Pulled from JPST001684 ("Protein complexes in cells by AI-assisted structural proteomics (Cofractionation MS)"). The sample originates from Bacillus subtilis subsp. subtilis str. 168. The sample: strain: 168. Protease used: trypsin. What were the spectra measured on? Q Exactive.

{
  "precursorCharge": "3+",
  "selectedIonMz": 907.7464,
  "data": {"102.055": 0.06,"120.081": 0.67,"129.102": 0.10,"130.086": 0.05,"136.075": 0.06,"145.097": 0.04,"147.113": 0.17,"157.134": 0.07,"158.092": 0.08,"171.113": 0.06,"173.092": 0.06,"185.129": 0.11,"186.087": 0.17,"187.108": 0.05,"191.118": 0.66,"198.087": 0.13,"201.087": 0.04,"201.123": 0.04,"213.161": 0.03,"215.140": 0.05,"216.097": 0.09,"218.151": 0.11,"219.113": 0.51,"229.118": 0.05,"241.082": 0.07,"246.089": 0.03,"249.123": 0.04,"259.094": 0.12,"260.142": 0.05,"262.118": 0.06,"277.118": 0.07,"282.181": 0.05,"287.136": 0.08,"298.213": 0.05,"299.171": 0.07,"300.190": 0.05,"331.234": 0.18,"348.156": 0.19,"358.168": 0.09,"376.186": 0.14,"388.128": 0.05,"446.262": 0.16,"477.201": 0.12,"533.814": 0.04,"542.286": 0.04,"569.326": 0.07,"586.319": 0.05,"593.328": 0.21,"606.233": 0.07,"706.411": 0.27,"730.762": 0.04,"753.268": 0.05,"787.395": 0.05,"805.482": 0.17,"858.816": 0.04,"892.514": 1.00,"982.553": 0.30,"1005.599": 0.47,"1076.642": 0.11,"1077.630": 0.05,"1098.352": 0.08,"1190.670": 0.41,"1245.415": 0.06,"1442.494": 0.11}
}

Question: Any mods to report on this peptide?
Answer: Yes, the following: oxidation on M6.

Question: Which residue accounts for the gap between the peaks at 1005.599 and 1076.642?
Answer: The interval measures 71.043 and matches alanine (A), residue mass 71.037.

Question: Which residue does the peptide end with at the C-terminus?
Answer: That is lysine (K).

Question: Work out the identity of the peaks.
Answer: 102.055 -> imm E; 120.081 -> imm F; 129.102 -> y1-H2O; 130.086 -> y1-NH3; 145.097 -> int. TA-CO; 147.113 -> y1; 157.134 -> int. AI-CO; 158.092 -> int. AN-CO; 173.092 -> int. TA; 185.129 -> int. AI; 186.087 -> int. AN; 187.108 -> int. SV; 191.118 -> a2; 198.087 -> int. NT-H2O; 201.123 -> y2-NH3; 213.161 -> int. VL; 216.097 -> int. NT; 218.151 -> y2; 219.113 -> b2; 229.118 -> int. DL; 241.082 -> int. EE-H2O; 249.123 -> int. FE-CO; 259.094 -> int. EE; 262.118 -> int. FN; 277.118 -> int. FE; 282.181 -> int. ISV-H2O; 287.136 -> int. NTA; 299.171 -> int. NAI; 300.190 -> int. ISV; 331.234 -> y3; 348.156 -> b3; 376.186 -> int. LFD; 446.262 -> y4; 477.201 -> b4; 593.328 -> y5; 606.233 -> b5; 706.411 -> y6; 753.268 -> b6; 805.482 -> y7; 892.514 -> y8; 1005.599 -> y9; 1076.642 -> y10; 1098.352 -> b9; 1190.670 -> y11; 1245.415 -> b10; 1442.494 -> b12-H2O

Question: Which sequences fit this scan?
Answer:
1. AFEEEM(ox)DDDFNTANAISVLFDLAK [99%]

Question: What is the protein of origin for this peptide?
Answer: Cysteine--tRNA ligase (cysS, Q06752), residues 353 to 376.

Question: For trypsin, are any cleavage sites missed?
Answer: Zero.

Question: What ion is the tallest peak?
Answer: The peak at m/z 892.514 is the ion y8, which here means the last 8 residues (SVLFDLAK), charge 1+.